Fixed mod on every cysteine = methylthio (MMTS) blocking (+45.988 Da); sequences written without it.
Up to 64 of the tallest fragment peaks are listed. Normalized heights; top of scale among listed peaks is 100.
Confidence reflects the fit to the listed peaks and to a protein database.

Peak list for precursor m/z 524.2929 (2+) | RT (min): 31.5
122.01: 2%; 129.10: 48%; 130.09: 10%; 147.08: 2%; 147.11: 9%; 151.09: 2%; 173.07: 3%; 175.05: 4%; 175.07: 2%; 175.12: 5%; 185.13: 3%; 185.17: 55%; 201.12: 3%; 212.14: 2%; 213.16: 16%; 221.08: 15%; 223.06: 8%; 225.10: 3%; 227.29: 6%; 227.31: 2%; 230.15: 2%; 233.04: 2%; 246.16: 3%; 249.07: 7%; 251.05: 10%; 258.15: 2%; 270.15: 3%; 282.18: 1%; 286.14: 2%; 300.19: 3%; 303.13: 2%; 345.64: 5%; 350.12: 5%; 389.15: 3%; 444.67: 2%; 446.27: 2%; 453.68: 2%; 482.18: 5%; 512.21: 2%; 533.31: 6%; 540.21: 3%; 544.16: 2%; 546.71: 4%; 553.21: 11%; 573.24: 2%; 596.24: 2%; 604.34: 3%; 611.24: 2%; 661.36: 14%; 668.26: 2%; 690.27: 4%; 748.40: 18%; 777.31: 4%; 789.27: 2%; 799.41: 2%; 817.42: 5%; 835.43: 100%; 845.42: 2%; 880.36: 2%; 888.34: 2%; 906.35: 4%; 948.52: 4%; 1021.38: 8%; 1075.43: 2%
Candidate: VISSGASTVAR - almost certain, 99%
Elemental formula: C43H78N14O16
Theoretical neutral mass: 1046.5720 Da
Precursor error: -0.7 ppm
Share of listed intensity explained: 52%
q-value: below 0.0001
Stretches of unproven order: T8-V9
Annotation: 175.12 [y1], 246.16 [y2], 446.27 [y4], 533.31 [y5], 604.34 [y6], 661.36 [y7], 748.40 [y8], 835.43 [y9], 948.52 [y10], 213.16 [b2], 300.19 [b3], 817.42 [y9-H2O], 282.18 [b3-H2O], 185.17 [a2], 147.08 [internal-SS-CO], 175.07 [internal-SS], 201.12 [internal-IS], 303.13 [internal-SSGA]

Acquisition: Species sampled: Arabidopsis thaliana. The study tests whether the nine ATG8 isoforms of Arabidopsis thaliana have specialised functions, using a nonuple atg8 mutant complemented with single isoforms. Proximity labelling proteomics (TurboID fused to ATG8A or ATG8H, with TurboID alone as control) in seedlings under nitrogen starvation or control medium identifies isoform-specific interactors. Conditions of this sample: strain: Col-0; material: seedlings, 7-day-old; extract: streptavidin pull-down of biotinylated proteins, on-bead trypsin digest. The sample was digested using trypsin. The mass spectrometer used was Orbitrap Exploris 480, with HCD as the fragmentation method.